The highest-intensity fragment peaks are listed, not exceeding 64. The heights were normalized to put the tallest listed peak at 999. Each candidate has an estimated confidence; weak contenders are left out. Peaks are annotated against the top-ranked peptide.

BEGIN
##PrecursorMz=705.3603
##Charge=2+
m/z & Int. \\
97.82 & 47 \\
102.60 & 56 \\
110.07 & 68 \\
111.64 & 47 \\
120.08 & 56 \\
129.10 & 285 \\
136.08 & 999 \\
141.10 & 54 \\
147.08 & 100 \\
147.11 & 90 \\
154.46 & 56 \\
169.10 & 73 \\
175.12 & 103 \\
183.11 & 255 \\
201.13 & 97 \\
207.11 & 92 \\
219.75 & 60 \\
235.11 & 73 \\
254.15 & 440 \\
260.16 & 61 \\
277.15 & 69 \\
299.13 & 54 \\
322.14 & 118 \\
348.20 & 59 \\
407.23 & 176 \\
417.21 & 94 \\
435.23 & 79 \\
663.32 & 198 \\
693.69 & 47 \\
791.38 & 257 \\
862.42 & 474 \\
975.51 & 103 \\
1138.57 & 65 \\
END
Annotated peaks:
ion	m/z
y1	175.12
y6	663.32
y7	791.38
y8	862.42
y9	975.51
y10	1138.57
b2	201.13
b4	435.23
b2-H2O	183.11
b3-H2O	254.15
b4-H2O	417.21
a4	407.23
internal AY-CO	207.11
internal AY	235.11
internal YL	277.15
internal SAY	322.14
Y immonium	136.08
First choice: LSAYLAQGC[Carbamidomethyl]VTAR (confidence 90%)
Chemical formula: C60H100N18O19S; Backbone bonds with an ion: 7 of 12; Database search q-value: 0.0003; From protein: Cryptochrome DASH (SMACR_01274, A0A8S8ZWB4); Protein positions: 303-315; Order not shown by the fragments: L1-S2, G8-A12

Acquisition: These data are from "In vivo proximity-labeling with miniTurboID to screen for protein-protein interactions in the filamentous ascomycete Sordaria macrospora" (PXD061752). Material from Sordaria macrospora was analysed. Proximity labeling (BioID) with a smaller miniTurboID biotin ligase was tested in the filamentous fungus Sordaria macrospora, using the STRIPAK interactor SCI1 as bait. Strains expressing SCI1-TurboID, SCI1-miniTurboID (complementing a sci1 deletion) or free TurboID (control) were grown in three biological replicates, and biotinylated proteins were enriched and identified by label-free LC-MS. Sample details: material: mycelium, biotin affinity-enriched proteins; medium: Biomalt maize medium. The proteins had been digested by trypsin. Instrument of acquisition: Q Exactive HF. Charge deconvolution was applied to those fragments whose charge was readable.